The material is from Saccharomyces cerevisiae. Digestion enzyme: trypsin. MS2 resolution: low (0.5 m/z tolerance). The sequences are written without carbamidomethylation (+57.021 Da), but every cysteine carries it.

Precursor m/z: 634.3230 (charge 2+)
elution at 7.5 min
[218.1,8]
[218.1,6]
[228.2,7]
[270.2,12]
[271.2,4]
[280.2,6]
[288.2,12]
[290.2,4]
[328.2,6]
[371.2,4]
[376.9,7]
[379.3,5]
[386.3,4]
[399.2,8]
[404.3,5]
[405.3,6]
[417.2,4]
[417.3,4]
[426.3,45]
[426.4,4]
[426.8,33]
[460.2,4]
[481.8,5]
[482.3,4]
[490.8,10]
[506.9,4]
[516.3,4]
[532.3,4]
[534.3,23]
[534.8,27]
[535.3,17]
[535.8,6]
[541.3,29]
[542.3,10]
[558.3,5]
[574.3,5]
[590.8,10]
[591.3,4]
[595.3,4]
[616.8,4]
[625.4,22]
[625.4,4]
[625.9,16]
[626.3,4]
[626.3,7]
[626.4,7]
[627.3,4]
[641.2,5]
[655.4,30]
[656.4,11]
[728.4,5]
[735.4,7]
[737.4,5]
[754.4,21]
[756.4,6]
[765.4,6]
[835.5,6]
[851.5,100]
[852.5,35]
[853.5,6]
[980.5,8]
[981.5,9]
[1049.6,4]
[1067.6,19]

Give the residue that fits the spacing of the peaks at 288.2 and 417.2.
The two peaks differ by 129.0; this matches glutamate (E), residue mass 129.0.

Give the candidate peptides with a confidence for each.
SLSEPVNHASAR
Match confidence: 99%
Also possible: nothing close

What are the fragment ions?
228.2 -> y2-H2O; 270.2 -> b3-H2O; 288.2 -> b3; 328.2 -> y6++; 386.3 -> y4-H2O; 399.2 -> b4-H2O; 404.3 -> y4; 417.2 -> b4; 426.3 -> y8++; 490.8 -> y9++; 534.3 -> y10++; 541.3 -> y5; 542.3 -> y5 iso1; 590.8 -> y11++; 595.3 -> b6-H2O; 625.4 -> prec-H2O++; 655.4 -> y6; 656.4 -> y6 iso1; 737.4 -> y7-NH3; 754.4 -> y7; 851.5 -> y8; 852.5 -> y8 iso1; 980.5 -> y9; 1049.6 -> y10-H2O; 1067.6 -> y10